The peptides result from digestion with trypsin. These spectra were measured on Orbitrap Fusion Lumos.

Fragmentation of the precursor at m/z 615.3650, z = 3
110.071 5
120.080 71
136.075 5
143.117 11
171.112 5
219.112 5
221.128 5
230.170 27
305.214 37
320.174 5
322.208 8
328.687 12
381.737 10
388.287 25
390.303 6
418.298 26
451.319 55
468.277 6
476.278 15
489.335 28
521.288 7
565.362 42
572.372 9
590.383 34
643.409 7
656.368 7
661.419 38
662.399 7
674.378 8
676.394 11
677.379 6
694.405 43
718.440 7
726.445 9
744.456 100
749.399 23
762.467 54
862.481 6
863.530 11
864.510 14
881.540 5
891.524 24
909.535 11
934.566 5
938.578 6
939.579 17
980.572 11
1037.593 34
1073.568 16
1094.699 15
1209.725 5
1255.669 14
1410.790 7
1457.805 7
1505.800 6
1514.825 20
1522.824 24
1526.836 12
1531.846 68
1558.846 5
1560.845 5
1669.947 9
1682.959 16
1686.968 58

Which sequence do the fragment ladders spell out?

The precursor is at m/z 615.3650, its charge is 3+, and its neutral mass is 1843.073 Da.

y series, C-terminal residue first, counted from water plus a proton (19.018):
y1 451.319: +432.301 = K(+304.21)
y2 565.362: +114.043 = N
y3 694.405: +129.043 = E
y5 864.510: +170.105 = a gap that could be A + V, or G + L/I
Difference between MH+ and the last y ion: 979.57 = a gap, left open

b series, N-terminal end first, starting from the mass of a proton (1.007):
b1 418.298: +417.291 = L/I with the terminal +304.21
b2 489.335: +71.037 = A
b3 590.383: +101.048 = T
b4 661.419: +71.036 = A
b5 762.467: +101.048 = T
b6 909.535: +147.068 = F
b7 980.572: +71.037 = A
b8 1037.593: +57.021 = G

From b 1037.593, y 694.405 and the neutral mass: 113.09 = L/I

The spectrum matches [+304.2071]-LATATFAGIENK[+304.2071], whose calculated mass is 1843.070 Da. Note that the steps do not separate L from I.

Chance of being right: 0.99
Ions assigned: y1 +K[+304.2071] (451.32) | y2 +N (565.36) | y3 +E (694.41) | y5 +GI (864.51) | y6²⁺ +A (468.28) | b1 +[+304.2071]-L (418.30) | b2 +A (489.34) | b3 +T (590.38) | b4 +A (661.42) | b5 +T (762.47) | b6 +F (909.54) | b7 +A (980.57) | b8 +G (1037.59) | y3-H2O (676.39) | y3-NH3 (677.38) | b3-H2O (572.37) | b4-H2O (643.41) | b5-H2O (744.46) | b6-H2O (891.52) | a1 (390.30) | a6 (881.54) | internal GI-CO (143.12) | internal GI (171.11) | internal FA (219.11) | immonium F (120.08) | tag ion (305.21)